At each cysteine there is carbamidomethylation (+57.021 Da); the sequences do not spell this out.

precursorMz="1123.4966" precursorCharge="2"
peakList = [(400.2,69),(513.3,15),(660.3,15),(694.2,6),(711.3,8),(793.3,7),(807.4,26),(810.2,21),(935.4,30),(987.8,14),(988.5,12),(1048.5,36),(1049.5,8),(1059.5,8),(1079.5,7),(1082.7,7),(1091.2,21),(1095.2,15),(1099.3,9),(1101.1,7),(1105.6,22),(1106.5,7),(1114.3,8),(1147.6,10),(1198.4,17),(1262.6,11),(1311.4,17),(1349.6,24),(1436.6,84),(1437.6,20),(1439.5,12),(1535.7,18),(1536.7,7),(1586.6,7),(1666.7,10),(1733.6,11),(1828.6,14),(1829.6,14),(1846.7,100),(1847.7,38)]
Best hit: CCMQMVSSDVLQM[Oxidation]FLPQR
Probability correct: 99%
Runners-up: none
Share of listed intensity explained: 85%; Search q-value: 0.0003; Observed mass: 2244.979 Da
What each peak is: {"y3": 400.2, "y4": 513.3, "y5": 660.3, "y6": 807.4, "y7": 935.4, "y8": 1048.5, "y9": 1147.6, "y10": 1262.6, "y11": 1349.6, "y12": 1436.6, "y13": 1535.7, "y14": 1666.7, "b5": 711.3, "b6": 810.2, "b9": 1099.3, "b10": 1198.4, "b11": 1311.4, "b12": 1439.5, "b13": 1586.6, "b14": 1733.6, "b15": 1846.7, "b5-NH3": 694.2, "b6-NH3": 793.3, "b15-H2O": 1828.6, "precursor-H2O^2": 1114.3, "y8 M+1": 1049.5, "y12 M+1": 1437.6, "y13 M+1": 1536.7, "b15-H2O M+1": 1829.6, "b15 M+1": 1847.7}

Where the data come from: For these measurements the instrument was Orbitrap Fusion ETD and fragmentation was done by CID. Expect fragment mass errors of up to 0.5 m/z. Material: synthetic peptides.